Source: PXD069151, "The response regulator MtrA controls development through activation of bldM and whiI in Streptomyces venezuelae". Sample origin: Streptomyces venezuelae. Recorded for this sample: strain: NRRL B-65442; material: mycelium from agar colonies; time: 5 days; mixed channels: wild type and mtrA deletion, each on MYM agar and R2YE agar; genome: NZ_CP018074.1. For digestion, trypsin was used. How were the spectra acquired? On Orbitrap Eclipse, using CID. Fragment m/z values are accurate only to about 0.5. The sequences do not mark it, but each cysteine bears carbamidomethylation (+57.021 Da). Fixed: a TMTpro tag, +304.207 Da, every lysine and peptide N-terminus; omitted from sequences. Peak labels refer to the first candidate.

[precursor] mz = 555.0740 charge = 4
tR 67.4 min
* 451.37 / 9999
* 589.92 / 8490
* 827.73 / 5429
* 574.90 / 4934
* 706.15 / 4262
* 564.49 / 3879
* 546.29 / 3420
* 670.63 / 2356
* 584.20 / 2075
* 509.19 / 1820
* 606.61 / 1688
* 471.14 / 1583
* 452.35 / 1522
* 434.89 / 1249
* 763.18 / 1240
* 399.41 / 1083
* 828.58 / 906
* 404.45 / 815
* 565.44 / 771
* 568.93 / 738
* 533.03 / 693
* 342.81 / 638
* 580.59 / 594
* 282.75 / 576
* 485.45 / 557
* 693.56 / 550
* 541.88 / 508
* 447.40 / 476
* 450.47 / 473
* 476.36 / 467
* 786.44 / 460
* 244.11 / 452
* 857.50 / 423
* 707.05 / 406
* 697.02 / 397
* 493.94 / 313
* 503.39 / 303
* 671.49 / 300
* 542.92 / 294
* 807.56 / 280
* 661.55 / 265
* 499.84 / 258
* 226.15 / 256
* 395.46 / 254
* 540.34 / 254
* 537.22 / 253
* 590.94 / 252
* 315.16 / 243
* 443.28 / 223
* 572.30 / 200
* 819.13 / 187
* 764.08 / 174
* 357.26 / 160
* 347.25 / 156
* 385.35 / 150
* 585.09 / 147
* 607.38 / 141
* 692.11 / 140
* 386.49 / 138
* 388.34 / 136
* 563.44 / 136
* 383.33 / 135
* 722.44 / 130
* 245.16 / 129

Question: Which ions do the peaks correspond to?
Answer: 451.37 is y1, 564.49 is y2, 693.56 is y3, 807.56 is y4, 404.45 is y4^2+, 399.41 is b4^2+, 434.89 is b5^2+, 541.88 is b7^2+, 606.61 is b8^2+, 670.63 is b9^2+, 706.15 is b10^2+, 763.18 is b11^2+, 827.73 is b12^2+, 546.29 is y2-18, 452.35 is y1 iso1, 565.44 is y2 iso1

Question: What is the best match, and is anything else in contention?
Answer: IHEIATIEQANEIK - 99%

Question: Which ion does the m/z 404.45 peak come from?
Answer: It is y4^2+ at m/z 404.45: the last 4 residues (NEIK), charge 2+.